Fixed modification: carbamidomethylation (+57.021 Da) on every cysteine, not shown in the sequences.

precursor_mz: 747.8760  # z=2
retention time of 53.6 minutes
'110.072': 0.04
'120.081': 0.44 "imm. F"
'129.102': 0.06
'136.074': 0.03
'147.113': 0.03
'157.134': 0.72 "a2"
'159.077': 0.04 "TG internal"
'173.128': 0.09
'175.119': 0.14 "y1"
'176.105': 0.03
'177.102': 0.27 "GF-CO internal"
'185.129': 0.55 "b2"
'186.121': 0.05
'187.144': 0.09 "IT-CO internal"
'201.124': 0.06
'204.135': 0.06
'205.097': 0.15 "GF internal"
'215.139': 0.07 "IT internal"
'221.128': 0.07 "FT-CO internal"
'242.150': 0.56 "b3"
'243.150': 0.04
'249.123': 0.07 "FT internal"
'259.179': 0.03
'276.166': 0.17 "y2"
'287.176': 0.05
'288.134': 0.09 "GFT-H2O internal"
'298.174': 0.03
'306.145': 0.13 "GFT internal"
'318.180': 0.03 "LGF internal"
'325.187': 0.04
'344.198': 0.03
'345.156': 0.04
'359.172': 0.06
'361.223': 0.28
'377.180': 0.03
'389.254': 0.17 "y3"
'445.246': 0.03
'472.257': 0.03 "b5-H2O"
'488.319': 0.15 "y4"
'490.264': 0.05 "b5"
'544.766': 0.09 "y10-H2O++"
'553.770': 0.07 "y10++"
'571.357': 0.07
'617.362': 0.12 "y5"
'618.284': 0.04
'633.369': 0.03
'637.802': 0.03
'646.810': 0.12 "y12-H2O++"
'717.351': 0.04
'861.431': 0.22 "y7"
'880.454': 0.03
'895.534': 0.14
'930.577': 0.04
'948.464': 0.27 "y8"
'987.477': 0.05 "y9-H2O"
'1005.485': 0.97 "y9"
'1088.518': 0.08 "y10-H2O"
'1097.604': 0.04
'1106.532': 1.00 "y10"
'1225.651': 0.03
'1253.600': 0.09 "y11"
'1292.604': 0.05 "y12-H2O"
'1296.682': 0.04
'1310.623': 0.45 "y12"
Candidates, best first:
- ALGFTGSDEEVITR (confidence 0.99)
Modified residues: none
Backbone bonds with an ion: 11 of 13
From protein: N-succinylarginine dihydrolase (astB, Q1DDF6)
Organism: Myxococcus xanthus

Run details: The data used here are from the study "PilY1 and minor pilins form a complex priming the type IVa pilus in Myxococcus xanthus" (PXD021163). The specimen is from Myxococcus xanthus DK 1622. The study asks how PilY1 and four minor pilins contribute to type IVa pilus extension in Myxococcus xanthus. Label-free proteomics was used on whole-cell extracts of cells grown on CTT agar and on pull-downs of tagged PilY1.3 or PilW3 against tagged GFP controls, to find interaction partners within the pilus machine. The enzyme used for digestion was trypsin. Instrument | Q Exactive.